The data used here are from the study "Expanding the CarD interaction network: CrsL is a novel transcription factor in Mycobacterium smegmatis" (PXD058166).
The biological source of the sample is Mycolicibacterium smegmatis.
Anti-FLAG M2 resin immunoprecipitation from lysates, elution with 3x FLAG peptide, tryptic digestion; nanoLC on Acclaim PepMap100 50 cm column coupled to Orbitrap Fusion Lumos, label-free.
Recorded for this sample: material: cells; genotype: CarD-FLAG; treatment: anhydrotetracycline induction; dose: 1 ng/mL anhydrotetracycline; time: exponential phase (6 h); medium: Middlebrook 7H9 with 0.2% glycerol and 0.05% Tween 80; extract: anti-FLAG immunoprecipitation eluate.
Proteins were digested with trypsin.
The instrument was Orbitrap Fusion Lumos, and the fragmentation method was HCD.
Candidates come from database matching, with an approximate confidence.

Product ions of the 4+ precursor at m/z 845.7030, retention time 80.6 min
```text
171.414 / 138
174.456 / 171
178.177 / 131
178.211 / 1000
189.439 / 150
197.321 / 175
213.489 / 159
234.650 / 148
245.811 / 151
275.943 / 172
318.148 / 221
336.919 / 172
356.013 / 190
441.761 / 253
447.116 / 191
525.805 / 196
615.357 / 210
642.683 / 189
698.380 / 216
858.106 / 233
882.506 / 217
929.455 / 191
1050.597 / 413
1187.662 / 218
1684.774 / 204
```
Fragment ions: y7 615.357, y10 +PGL 882.506, y10^2 441.761, y12 +PA 1050.597, y12^2 525.805, b3 +M[Oxidation]GL 318.148, b7 698.380, b12 1187.662
Candidate: M[Oxidation]GLPVLAVVGYAQSFADGVHTSIPAPGLGALGAAR
Conf.: tentative
Other contenders: -
Measured neutral mass: 3378.783 Da